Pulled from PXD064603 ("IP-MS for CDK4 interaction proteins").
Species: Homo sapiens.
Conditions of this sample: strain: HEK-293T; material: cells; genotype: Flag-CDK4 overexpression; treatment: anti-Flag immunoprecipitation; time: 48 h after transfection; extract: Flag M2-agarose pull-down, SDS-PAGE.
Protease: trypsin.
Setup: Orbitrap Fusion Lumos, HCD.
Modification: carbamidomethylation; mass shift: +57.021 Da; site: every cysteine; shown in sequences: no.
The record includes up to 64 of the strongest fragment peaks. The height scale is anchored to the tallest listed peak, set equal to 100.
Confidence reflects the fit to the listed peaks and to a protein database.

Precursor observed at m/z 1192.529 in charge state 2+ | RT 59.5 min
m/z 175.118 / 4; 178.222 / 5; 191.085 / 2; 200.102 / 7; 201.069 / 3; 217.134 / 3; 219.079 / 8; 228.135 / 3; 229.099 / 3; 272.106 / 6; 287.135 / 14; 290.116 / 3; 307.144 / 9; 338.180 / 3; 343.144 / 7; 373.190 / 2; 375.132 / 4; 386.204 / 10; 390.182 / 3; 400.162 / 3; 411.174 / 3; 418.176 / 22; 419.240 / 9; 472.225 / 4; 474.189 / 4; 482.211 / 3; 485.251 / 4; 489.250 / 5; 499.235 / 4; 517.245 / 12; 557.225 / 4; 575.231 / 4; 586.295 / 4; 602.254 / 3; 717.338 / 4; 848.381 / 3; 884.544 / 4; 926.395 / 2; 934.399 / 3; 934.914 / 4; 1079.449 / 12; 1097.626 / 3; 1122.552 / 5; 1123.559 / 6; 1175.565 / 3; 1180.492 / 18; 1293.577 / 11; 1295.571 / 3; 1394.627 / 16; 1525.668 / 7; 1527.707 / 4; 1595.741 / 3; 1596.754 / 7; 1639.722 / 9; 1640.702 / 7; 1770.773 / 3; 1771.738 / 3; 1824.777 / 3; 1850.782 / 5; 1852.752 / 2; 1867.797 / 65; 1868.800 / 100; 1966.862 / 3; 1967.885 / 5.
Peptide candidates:
- MSAQVPMNM[Oxidation]TITGCM[Oxidation]LTFYR (prob. 99%)
PTMs: oxidation on M9 and oxidation on M15
Matched intensity: 61%
Cleavages seen: 11 of 19
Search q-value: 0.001
Measured neutral mass: 2383.043 Da
Fragment assignments:
m/z 175.118 / 4 = y1; 178.222 / 5 = none; 191.085 / 2 = a2; 200.102 / 7 = none; 201.069 / 3 = b2-18; 217.134 / 3 = none; 219.079 / 8 = b2; 228.135 / 3 = none; 229.099 / 3 = none; 272.106 / 6 = b3-18; 287.135 / 14 = int. SAQ; 290.116 / 3 = b3; 307.144 / 9 = none; 338.180 / 3 = y2; 343.144 / 7 = int. PMN; 373.190 / 2 = none; 375.132 / 4 = none; 386.204 / 10 = int. SAQV; 390.182 / 3 = a4; 400.162 / 3 = b4-18; 411.174 / 3 = none; 418.176 / 22 = b4; 419.240 / 9 = none; 472.225 / 4 = none; 474.189 / 4 = none; 482.211 / 3 = none; 485.251 / 4 = y3; 489.250 / 5 = a5; 499.235 / 4 = b5-18; 517.245 / 12 = b5; 557.225 / 4 = none; 575.231 / 4 = none; 586.295 / 4 = y4; 602.254 / 3 = none; 717.338 / 4 = none; 848.381 / 3 = none; 884.544 / 4 = none; 926.395 / 2 = none; 934.399 / 3 = y15^2+; 934.914 / 4 = none; 1079.449 / 12 = none; 1097.626 / 3 = none; 1122.552 / 5 = none; 1123.559 / 6 = none; 1175.565 / 3 = none; 1180.492 / 18 = none; 1293.577 / 11 = none; 1295.571 / 3 = none; 1394.627 / 16 = none; 1525.668 / 7 = y12; 1527.707 / 4 = none; 1595.741 / 3 = none; 1596.754 / 7 = none; 1639.722 / 9 = y13; 1640.702 / 7 = none; 1770.773 / 3 = y14; 1771.738 / 3 = none; 1824.777 / 3 = none; 1850.782 / 5 = y15-17; 1852.752 / 2 = none; 1867.797 / 65 = y15; 1868.800 / 100 = y15 13C; 1966.862 / 3 = y16; 1967.885 / 5 = none.